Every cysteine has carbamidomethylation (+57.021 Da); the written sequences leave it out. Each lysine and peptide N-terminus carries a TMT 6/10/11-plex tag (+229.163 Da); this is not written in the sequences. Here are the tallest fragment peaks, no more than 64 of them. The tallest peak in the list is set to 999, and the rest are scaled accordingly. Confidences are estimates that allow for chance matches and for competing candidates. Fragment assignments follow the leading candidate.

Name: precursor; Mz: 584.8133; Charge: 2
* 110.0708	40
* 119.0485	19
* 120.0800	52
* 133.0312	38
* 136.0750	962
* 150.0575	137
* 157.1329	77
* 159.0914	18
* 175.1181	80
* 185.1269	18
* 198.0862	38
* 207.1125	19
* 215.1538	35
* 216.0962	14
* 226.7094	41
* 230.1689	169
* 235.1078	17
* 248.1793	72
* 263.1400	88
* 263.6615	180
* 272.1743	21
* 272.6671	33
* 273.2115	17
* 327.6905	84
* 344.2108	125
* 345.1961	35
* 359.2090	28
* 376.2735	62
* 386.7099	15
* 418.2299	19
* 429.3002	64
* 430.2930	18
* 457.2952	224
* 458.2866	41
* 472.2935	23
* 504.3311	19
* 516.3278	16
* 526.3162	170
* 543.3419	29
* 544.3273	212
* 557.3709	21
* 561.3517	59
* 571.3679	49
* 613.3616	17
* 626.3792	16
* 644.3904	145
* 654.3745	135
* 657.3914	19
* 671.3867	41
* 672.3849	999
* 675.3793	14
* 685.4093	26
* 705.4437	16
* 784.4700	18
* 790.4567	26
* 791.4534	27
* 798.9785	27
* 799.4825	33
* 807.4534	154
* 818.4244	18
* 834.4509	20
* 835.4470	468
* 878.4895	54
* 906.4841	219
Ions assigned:
imm(Y)	136.0750
y1	150.0575
internal AI-CO	157.1329
internal AI	185.1269
internal SQ-H2O	198.0862
internal YA-CO	207.1125
internal SQ	216.0962
tag ion	230.1689
internal YA	235.1078
y2	263.1400
b1	344.2108
a2	429.3002
b2	457.2952
a3	516.3278
b3-H2O	526.3162
b3	544.3273
a4	644.3904
b4-H2O	654.3745
b4	672.3849
a5	807.4534
b5-NH3	818.4244
b5	835.4470
a6	878.4895
b6	906.4841
Candidate peptides:
  NISQYAIM (confidence 99%)
PTMs: only the fixed ones | Molecular formula: C49[13C]4H86N11[15N]O15S | Calculated monoisotopic mass: 1167.6161 Da | Bonds covered: 7 of 7 | Peptide ends: one end was not made by the enzyme

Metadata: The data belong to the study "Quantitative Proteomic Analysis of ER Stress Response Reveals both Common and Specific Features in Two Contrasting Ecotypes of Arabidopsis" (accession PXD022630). This one is from Arabidopsis thaliana. Experimental condition: material: whole seedlings. Proteolytic enzyme: trypsin. Acquired on Q Exactive with HCD.